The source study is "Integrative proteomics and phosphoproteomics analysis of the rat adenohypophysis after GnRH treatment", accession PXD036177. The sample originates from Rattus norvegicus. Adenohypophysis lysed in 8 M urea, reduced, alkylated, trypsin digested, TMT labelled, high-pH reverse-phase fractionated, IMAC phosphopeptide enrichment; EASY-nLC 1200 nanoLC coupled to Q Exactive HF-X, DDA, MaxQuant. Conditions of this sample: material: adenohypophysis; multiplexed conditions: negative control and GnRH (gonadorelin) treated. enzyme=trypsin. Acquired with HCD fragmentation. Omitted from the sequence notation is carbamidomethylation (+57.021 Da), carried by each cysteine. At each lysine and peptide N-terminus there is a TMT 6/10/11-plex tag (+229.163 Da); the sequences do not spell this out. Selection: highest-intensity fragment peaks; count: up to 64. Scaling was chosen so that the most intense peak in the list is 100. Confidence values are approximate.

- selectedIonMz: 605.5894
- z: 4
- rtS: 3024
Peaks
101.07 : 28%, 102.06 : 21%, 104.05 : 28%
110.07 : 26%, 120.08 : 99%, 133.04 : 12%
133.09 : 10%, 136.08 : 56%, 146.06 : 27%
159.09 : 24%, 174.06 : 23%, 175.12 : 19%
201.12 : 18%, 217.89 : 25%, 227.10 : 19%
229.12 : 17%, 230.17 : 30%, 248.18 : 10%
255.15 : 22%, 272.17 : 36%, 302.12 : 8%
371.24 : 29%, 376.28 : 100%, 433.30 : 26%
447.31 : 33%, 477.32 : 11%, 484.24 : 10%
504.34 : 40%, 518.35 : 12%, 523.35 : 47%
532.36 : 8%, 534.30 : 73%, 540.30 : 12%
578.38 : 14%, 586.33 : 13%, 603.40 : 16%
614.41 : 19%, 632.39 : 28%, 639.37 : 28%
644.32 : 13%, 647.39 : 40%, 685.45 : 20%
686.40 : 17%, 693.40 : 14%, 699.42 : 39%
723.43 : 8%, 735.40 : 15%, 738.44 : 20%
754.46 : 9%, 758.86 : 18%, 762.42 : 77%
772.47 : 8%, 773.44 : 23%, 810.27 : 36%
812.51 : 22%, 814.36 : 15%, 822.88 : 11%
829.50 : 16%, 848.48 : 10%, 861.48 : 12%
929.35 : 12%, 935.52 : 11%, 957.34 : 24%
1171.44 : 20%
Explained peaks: {"376.28": "y1", "120.08": "imm(F)", "136.08": "imm(Y)", "523.35": "y2", "230.17": "tag ion", "773.44": "y4", "102.06": "imm(E)", "685.45": "b5", "614.41": "b4", "686.40": "y3", "754.46": "b6-H2O", "772.47": "b6"}
Call: IISAASEGGANVFTVSYFK
Match probability: 90%
Alternatives: none in contention
PTMs: only the fixed ones
Chemical formula: C106[13C]8H177N23[15N]2O32
Precursor mass error: +3.5 ppm
Explained intensity: 28%
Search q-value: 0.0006
Protein match: Aspartate--tRNA ligase, cytoplasmic (Dars1, P15178)
Location: 223-241
Species: Rattus norvegicus
Order not shown by the fragments: I1-A4, E7-V15